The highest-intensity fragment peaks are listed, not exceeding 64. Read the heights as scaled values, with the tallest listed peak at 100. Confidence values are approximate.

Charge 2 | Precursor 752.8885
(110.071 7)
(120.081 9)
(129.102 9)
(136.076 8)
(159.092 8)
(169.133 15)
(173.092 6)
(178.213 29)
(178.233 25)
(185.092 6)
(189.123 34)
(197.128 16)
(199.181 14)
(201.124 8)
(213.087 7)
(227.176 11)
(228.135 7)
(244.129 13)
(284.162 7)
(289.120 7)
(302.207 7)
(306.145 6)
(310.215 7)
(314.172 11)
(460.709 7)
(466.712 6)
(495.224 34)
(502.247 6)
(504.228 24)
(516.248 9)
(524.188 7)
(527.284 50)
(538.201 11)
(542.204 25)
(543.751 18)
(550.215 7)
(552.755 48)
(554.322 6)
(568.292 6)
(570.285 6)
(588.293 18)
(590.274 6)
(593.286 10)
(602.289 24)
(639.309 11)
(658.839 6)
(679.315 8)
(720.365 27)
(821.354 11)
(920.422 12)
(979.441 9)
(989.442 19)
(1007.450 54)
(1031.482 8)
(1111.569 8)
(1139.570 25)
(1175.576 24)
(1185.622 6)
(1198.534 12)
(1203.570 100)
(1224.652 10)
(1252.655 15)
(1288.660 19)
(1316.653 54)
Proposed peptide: TAM[Oxidation]EESRVSPVILG (99%)
Mods: oxidation on M3
Monoisotopic mass: 1503.7603 Da
Intensity explained: 60%
Bond coverage: 7 of 13
Protein match: Predicted protein (F2EJ82)
Position in protein: 253-266
Neutral mass: 1503.762 Da
Order not fixed by the main ion series: T1-A2, M3-R7, L13-G14
Peaks accounted for:
(110.071 7) ?
(120.081 9) ?
(129.102 9) ?
(136.076 8) ?
(159.092 8) ?
(169.133 15) int PV-CO
(173.092 6) b2
(178.213 29) ?
(178.233 25) ?
(185.092 6) int SP
(189.123 34) y2
(197.128 16) int PV
(199.181 14) int IL-CO
(201.124 8) ?
(213.087 7) ?
(227.176 11) int IL
(228.135 7) ?
(244.129 13) ?
(284.162 7) int VSP
(289.120 7) ?
(302.207 7) y3
(306.145 6) ?
(310.215 7) int PVI
(314.172 11) ?
(460.709 7) b8(2+)
(466.712 6) ?
(495.224 34) b9-H2O(2+)
(502.247 6) ?
(504.228 24) b9(2+)
(516.248 9) ?
(524.188 7) ?
(527.284 50) ?
(538.201 11) ?
(542.204 25) ?
(543.751 18) b10-H2O(2+)
(550.215 7) ?
(552.755 48) b10(2+)
(554.322 6) ?
(568.292 6) ?
(570.285 6) ?
(588.293 18) ?
(590.274 6) ?
(593.286 10) b11-H2O(2+)
(602.289 24) b11(2+)
(639.309 11) ?
(658.839 6) b12(2+)
(679.315 8) ?
(720.365 27) ?
(821.354 11) b7
(920.422 12) b8
(979.441 9) ?
(989.442 19) b9-H2O
(1007.450 54) b9
(1031.482 8) ?
(1111.569 8) ?
(1139.570 25) b11-CH4SO
(1175.576 24) a11
(1185.622 6) ?
(1198.534 12) ?
(1203.570 100) b11
(1224.652 10) ?
(1252.655 15) b12-CH4SO
(1288.660 19) a12
(1316.653 54) b12

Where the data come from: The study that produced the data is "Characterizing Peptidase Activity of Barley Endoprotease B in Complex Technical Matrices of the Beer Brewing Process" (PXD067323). The study's record names Hordeum vulgare subsp. vulgare and Komagataella phaffii. Barley, malt, wort and beer extracts buffer-exchanged (10 kDa), incubated with r-HvEPB or water (42 °C, 24 h), heat-inactivated; <10 kDa peptidome permeate collected, dried; LC-MS/MS on Orbitrap Fusion Lumos. There was no protease digestion in this experiment. Precursors were fragmented using HCD; instrument: Orbitrap Fusion Lumos.